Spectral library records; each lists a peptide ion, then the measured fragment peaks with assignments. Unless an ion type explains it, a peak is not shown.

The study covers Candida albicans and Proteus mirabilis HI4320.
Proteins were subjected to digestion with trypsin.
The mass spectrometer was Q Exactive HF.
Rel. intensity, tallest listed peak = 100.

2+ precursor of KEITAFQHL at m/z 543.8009
(120.081) 100 Imm-F, (240.135) 24 b2-H2O, (241.118) 11 b2-NH3, (251.150) 16 y2-H2O, (258.145) 20 b2
(269.161) 69 y2, (308.168) 11 y5 2+, (371.234) 10 b3, (379.208) 12 y3-H2O, (380.196) 20 y3-NH3
(397.223) 10 y3, (716.369) 13 y6
Conf.: very high, 99%

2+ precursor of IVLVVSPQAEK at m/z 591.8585
(129.102) 31 y1-H2O, (130.087) 14 y1-NH3, (147.113) 32 y1, (185.165) 100 a2, (213.160) 86 b2
(258.148) 11 y2-H2O, (297.158) 17 internal PQA, (326.244) 17 b3, (347.194) 12 y3, (426.201) 13 internal PQAE
(572.305) 50 y5, (659.336) 29 y6, (758.402) 29 y7, (857.480) 12 y8, (970.554) 12 y9
Conf.: very high, 99%

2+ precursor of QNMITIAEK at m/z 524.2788
(129.102) 100 y1-H2O, (130.086) 79 y1-NH3, (147.113) 98 y1, (225.098) 45 b2-H2O, (226.082) 35 b2-NH3
(243.109) 20 b2, (258.144) 59 y2-H2O, (276.155) 40 y2, (286.175) 26 internal TIA, (328.169) 13 internal MIT-H2O
(346.178) 21 internal MIT, (347.191) 97 y3, (356.137) 28 b3-H2O, (357.122) 24 b3-NH3, (415.219) 12 internal TIAE
(460.276) 23 y4, (469.223) 15 b4-H2O, (561.324) 68 y5, (570.265) 16 b5-H2O, (674.409) 20 y6
(805.448) 9 y7
Conf.: very high, 99%

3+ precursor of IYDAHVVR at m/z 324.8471
(136.076) 86 Imm-Y, (158.092) 15 y1-NH3, (175.119) 100 y1, (255.661) 8 y4 2+, (257.160) 8 y2-NH3
(274.188) 17 y2, (373.255) 40 y3, (510.316) 15 y4, (581.349) 14 y5, (696.384) 14 y6
Conf.: very high, 99%